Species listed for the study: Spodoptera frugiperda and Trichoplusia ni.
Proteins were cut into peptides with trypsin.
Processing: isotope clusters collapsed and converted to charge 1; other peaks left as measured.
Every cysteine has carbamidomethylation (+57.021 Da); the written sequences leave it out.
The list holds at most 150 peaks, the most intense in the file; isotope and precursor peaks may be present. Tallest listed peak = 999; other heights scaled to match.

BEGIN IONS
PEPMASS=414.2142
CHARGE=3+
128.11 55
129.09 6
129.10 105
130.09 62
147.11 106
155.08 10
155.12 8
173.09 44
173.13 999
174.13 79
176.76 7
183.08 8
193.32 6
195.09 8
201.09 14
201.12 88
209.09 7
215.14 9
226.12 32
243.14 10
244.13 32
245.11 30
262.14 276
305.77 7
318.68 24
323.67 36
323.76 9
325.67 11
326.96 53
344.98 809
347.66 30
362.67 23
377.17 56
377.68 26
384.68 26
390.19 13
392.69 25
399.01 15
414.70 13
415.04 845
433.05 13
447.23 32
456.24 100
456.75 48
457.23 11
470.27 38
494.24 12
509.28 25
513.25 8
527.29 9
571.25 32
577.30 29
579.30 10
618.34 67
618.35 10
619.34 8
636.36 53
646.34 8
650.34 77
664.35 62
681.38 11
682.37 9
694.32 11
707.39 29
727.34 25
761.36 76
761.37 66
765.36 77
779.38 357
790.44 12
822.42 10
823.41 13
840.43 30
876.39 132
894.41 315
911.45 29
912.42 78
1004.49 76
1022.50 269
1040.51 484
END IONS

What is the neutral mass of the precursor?
(m/z − 1.00728) × 3 = 1239.621 Da.

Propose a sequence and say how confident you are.
SIEALRGHDDK [confident]

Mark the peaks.
147.11 y(1)+, 262.14 y(2)+, 377.17 y(3)+, 571.25 y(5)+, 727.34 y(6)+, 840.43 y(7)+, 456.24 y(8)++, 1040.51 y(9)+, 577.30 y(10)++, 201.12 b(2)+, 129.10 y(1)-H2O+, 130.09 y(1)-NH3+, 244.13 y(2)-H2O+, 245.11 y(2)-NH3+, 822.42 y(7)-H2O+, 823.41 y(7)-NH3+, 447.23 y(8)-H2O++, 1022.50 y(9)-H2O+, 173.13 a(2)+, 173.09 int. EA-CO, 183.08 int. EA-H2O, 195.09 int. GH, 201.09 int. EA, 215.14 int. IE-CO, 243.14 int. IE, 470.27 int. EALR, 174.13 a(2)+ M+1

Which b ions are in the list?
b2.

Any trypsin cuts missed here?
After R6; 1 in total.

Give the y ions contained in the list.
y1, y2, y3, y5, y6, y7, y8, y9 and y10.